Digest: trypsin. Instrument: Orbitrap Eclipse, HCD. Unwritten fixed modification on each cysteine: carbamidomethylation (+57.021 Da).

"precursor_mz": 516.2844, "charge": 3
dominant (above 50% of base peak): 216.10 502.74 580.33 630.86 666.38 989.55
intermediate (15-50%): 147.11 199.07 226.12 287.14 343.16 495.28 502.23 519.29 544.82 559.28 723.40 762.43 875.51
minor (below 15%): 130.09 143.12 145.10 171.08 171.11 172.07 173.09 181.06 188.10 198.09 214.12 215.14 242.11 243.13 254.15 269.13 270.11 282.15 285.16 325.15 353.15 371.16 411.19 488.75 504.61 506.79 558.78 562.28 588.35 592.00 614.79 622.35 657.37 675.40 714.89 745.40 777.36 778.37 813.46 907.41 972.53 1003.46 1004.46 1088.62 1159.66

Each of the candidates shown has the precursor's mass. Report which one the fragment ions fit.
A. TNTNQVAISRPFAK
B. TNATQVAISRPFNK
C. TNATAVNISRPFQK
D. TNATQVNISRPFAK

Answer: C
Matched fragment ions of the b and y series: 4 for A, 8 for B, 16 for C and 8 for D.

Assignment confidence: 99%
Fragment annotation: y10++ at 580.33, y12++ at 666.38, y11++ at 630.86, b2 at 216.10, y8 at 989.55, y9++ at 544.82, y6 at 762.43, y8++ at 495.28, y7 at 875.51, y13++ at 723.40, y4 at 519.29, y1 at 147.11, b3 at 287.14, b2-NH3 at 199.07, y13-NH3++ at 714.89, y12-H2O++ at 657.37, y9 at 1088.62, int(AT) at 173.09, int(AV-CO) at 143.12, b3-NH3 at 270.11, y8-NH3 at 972.53, int(AVN) at 285.16, y1-NH3 at 130.09, b4-NH3 at 371.16, int(AV) at 171.11, a2 at 188.10, int(AT-CO) at 145.10, y10 at 1159.66, b3-H2O at 269.13, y5 at 675.40, y6-NH3 at 745.40, y11-NH3++ at 622.35, b2-H2O at 198.09, int(VN) at 214.12